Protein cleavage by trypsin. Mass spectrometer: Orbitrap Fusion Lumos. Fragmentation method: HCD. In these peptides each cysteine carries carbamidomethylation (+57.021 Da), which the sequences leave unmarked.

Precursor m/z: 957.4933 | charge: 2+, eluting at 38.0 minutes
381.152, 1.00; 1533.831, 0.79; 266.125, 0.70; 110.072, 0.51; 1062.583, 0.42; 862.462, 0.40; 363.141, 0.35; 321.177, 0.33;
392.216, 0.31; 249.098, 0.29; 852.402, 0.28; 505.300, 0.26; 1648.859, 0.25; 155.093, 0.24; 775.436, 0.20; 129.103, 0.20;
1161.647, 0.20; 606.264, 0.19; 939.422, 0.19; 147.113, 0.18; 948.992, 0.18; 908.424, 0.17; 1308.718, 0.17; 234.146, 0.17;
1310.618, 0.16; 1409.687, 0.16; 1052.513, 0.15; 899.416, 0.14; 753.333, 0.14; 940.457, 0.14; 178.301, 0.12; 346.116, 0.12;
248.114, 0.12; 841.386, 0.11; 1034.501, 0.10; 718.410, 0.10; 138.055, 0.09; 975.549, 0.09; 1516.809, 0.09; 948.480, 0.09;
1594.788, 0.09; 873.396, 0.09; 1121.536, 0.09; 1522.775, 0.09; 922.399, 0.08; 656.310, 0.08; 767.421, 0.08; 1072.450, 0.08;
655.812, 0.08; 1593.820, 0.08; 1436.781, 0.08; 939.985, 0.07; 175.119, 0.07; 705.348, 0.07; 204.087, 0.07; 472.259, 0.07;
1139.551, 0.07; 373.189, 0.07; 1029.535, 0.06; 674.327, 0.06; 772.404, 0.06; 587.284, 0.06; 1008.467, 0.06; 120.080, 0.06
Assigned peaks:
y1: 147.113
y2: 234.146
y3: 321.177
y4: 392.216
y5: 505.300
y8: 718.410
y9: 775.436
y10: 862.462
y11: 975.549
y12: 1062.583
y13: 1161.647
y14: 1308.718
y16: 1436.781
y17: 1533.831
y17(2+): 767.421
y18: 1648.859
b2: 266.125
b3: 381.152
b6: 606.264
b7: 753.333
b8: 852.402
b10: 1052.513
b11: 1139.551
b14: 1310.618
b14(2+): 655.812
b15: 1409.687
b15(2+): 705.348
b16: 1522.775
b17: 1593.820
y1-H2O: 129.103
y17-NH3: 1516.809
b2-H2O: 248.114
b2-NH3: 249.098
b3-H2O: 363.141
b9-NH3: 922.399
b10-H2O: 1034.501
b11-H2O: 1121.536
parent-H2O(2+): 948.480
int PGAF: 373.189
int PGAFV: 472.259
immonium H: 110.072
immonium F: 120.080
b14(2+) iso1: 656.310
Putative peptide: HQDPGAFVSISGGGVLASSK (very strong, 99%)
Modifications: none | Formula: C83H132N24O28 | Bond coverage: 16 of 19 | Observed mass: 1912.972 Da | Order not fixed by the main ion series: H1-Q2, G5-A6